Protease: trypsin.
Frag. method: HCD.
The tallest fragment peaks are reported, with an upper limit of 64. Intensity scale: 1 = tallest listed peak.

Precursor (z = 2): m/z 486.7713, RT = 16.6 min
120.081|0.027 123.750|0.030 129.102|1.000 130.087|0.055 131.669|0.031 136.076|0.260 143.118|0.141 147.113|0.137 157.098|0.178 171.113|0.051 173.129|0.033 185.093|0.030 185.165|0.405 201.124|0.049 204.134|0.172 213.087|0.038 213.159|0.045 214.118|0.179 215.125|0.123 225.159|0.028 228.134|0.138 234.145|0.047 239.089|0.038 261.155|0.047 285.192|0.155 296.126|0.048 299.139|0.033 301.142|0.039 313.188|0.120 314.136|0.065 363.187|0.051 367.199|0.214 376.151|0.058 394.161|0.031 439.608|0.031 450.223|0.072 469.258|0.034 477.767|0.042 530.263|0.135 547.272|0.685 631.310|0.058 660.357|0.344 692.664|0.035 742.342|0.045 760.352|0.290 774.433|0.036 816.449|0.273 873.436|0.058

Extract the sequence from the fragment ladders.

The precursor, m/z 486.7713 with charge state 2+, has neutral mass 971.528 Da.

The y ladder begins at 19.018 (water plus a proton) and is read from the C-terminus:
y1 147.113: +128.095 = K
y2 234.145: +87.032 = S
y3 363.187: +129.042 = E
y4 450.223: +87.036 = S
y5 547.272: +97.049 = P
y6 660.357: +113.085 = L/I
y ion 816.449: +156.092 = tentatively R, or G + V, order unknown
Last y ion to whole peptide (MH+): 156.09 = tentatively R, or G + V, order unknown

b fragments, read from the N-terminus, starting with one proton (1.007):
b ion 157.098: +156.091 = tentatively R, or G + V, order unknown
b ion 214.118: +57.020 = G
b ion 313.188: +99.070 = V

That gives <156.091>GVLPSESK; these steps do not settle the rest. I and L are not distinguished.

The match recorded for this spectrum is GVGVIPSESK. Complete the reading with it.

- GV: calculated 156.090, observed 156.091
Total: 971.529 Da calculated, 971.528 Da from the precursor.

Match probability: 99%
Peak labels: 129.10 = a2; 130.09 = y1-NH3; 147.11 = y1; 157.10 = b2; 185.09 = internal PS; 185.17 = internal VI-CO; 213.16 = internal VI; 214.12 = b3; 234.15 = y2; 285.19 = a4; 296.13 = internal PSE-H2O; 313.19 = b4; 314.14 = internal PSE; 363.19 = y3; 450.22 = y4; 477.77 = p-H2O++; 547.27 = y5; 660.36 = y6; 816.45 = y8